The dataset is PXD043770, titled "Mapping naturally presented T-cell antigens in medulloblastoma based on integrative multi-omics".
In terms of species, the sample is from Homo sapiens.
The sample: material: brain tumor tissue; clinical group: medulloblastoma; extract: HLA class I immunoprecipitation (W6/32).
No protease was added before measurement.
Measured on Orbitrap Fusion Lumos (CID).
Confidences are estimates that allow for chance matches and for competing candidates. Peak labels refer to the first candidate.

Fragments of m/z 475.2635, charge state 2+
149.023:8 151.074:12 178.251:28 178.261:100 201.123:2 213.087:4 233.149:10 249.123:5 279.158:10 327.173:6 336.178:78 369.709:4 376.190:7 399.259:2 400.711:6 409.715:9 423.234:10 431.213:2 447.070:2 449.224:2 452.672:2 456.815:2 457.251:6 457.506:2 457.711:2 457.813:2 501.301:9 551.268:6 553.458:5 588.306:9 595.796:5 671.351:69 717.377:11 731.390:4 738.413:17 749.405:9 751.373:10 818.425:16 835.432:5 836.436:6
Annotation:
b2+ 201.123
y2+ 233.149
b8-H2O++ 400.711
b8++ 409.715
y4-H2O+ 431.213
y4+ 449.224
b5+ 501.301
b7+ 717.377
y7-H2O+ 731.390
y7+ 749.405
b8+ 818.425
y8+ 836.436
Proposed peptide: ISKATSETL
Chance of being right: 99%
Other possibilities: -
Modifications: none; Bonds covered: 5 of 8; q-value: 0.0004; From protein: Tensin-1 (TNS1, Q9HBL0); Neutral mass: 948.512 Da